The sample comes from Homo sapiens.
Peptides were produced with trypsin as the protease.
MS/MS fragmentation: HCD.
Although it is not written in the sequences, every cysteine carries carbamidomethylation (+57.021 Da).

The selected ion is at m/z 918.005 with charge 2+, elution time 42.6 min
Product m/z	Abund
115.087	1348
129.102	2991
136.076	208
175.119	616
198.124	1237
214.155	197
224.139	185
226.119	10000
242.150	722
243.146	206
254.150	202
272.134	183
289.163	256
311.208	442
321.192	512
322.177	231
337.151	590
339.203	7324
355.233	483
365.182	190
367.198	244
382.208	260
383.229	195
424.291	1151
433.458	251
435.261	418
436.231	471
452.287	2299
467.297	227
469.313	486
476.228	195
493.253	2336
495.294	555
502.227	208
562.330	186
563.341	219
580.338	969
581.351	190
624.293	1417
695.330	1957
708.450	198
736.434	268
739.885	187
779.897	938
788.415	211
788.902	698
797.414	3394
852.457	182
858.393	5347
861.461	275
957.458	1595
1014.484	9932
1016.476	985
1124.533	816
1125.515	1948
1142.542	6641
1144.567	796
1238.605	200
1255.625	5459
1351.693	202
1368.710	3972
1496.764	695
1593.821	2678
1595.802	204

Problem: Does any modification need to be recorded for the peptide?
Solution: None to report.

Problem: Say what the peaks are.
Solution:
- imm Y, 136.076
- y1, 175.119
- internal-PQ-CO, 198.124
- internal-QL-CO, 214.155
- internal-PQ, 226.119
- internal-QL, 242.150
- y2-NH3, 272.134
- y2, 289.163
- internal-PQL, 339.203
- internal-QLL, 355.233
- y3, 436.231
- internal-PQLL, 452.287
- b4, 467.297
- y4-NH3, 476.228
- y4, 493.253
- b10-NH3++, 562.330
- y5, 624.293
- y6, 695.330
- y14-NH3++, 788.902
- y14++, 797.414
- y7, 858.393
- y15++, 861.461
- y8, 957.458
- y9, 1014.484
- y10-NH3, 1125.515
- y10, 1142.542
- y11-NH3, 1238.605
- y11, 1255.625
- y12-NH3, 1351.693
- y12, 1368.710
- y13, 1496.764
- y14, 1593.821

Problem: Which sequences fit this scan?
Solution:
#1 LKPQLLQGVYAMGFNR, 99%